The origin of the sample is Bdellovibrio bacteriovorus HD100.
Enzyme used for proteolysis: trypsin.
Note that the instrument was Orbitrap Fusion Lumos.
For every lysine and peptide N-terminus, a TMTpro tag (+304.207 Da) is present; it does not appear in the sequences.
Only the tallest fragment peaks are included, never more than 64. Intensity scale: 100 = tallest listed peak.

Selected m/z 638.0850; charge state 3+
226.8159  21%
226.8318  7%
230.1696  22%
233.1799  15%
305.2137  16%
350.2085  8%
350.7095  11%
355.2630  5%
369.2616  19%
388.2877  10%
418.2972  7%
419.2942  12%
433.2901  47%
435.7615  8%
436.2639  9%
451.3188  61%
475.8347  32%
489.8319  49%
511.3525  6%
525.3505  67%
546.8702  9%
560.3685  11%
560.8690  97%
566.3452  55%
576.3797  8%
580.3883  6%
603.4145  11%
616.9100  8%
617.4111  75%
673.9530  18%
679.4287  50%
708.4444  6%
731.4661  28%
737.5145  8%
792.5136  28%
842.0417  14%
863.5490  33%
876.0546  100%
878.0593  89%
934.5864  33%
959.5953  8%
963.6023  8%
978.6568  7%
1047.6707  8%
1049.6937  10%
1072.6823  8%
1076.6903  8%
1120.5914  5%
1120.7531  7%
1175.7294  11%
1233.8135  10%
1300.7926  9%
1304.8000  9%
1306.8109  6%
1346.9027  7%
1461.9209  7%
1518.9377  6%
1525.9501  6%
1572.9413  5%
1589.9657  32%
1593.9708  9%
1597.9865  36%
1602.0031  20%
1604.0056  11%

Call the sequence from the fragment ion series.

Precursor neutral mass is 1911.233 Da (m/z 638.0850, charge state 3+).

y series, reading in from the C-terminus, initial value water plus a proton (19.018):
y1 451.3188: +432.3010 = K(+304.21)
y2 566.3452: +115.0264 = D
y3 679.4287: +113.0835 = L/I
y4 792.5136: +113.0849 = L/I
y5 863.5490: +71.0354 = A
y6 934.5864: +71.0374 = A
y7 1047.6707: +113.0843 = L/I
y8 1175.7294: +128.0587 = Q
Going from the last y ion to the whole peptide (MH+): 736.51 = K(+304.21) with the terminal +304.21

b series, N-terminal residue first, counted from a proton (1.007):
b1 737.5145: +736.5072 = K(+304.21) with the terminal +304.21
b3 978.6568: +241.1423 = a gap that may be L/I + Q (this step gives no order)
b4 1049.6937: +71.0369 = A
b6 1233.8135: +184.1198 = a gap that may be A + L/I (this step gives no order)
b7 1346.9027: +113.0892 = L/I
b8 1461.9209: +115.0182 = D
From the last b ion to the whole peptide (MH+ - H2O): 432.31 = K(+304.21)

The peptide that matches is KQIAALIDK, with a calculated mass of 1911.234 Da. The masses do not tell L from I, so that choice is not read from the ladders.

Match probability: 99%
Peak labels: {"560.8690": "b5++", "617.4111": "b6++", "525.3505": "b4++", "451.3188": "y1", "566.3452": "y2", "679.4287": "y3", "489.8319": "b3++", "433.2901": "b2++", "863.5490": "y5", "934.5864": "y6", "792.5136": "y4", "731.4661": "b8++", "369.2616": "b1++", "673.9530": "b7++", "305.2137": "whole tag", "1175.7294": "y8", "1233.8135": "b6", "1049.6937": "b4", "1047.6707": "y7", "737.5145": "b1", "1461.9209": "b8", "978.6568": "b3", "1346.9027": "b7"}